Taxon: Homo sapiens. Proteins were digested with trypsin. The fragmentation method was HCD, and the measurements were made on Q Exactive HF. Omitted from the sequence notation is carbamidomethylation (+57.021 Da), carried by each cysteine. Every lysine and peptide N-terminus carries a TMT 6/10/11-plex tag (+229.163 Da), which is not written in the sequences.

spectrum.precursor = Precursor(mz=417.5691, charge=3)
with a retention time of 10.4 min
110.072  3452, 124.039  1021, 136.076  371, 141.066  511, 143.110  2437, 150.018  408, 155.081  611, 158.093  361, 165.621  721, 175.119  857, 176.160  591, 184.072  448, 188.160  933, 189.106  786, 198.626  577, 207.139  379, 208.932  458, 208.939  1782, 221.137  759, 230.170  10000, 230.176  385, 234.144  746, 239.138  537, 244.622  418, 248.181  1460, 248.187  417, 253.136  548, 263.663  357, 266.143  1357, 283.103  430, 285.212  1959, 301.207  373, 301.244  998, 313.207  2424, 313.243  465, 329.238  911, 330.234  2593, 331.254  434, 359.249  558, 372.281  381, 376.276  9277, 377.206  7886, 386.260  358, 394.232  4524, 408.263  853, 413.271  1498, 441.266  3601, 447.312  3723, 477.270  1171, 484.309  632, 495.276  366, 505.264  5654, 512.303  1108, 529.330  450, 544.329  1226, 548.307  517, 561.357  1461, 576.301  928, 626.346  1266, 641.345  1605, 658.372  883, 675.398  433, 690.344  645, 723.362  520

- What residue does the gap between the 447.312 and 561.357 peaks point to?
  The step is 114.045; asparagine (N) has residue mass 114.043 and matches it.

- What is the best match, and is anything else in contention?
  1. M[Oxidation]QANNAK - confident, 99%

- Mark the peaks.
  230.170,intact tag
376.276,y1
377.206,b1
505.264,b2
447.312,y2
441.266,b2-CH4SO
561.357,y3
626.346,b4-CH4SO
544.329,y3-NH3
477.270,a2
512.303,b3-CH4SO
576.301,b3
658.372,y4-NH3
690.344,b4
359.249,y1-NH3
548.307,a3
675.398,y4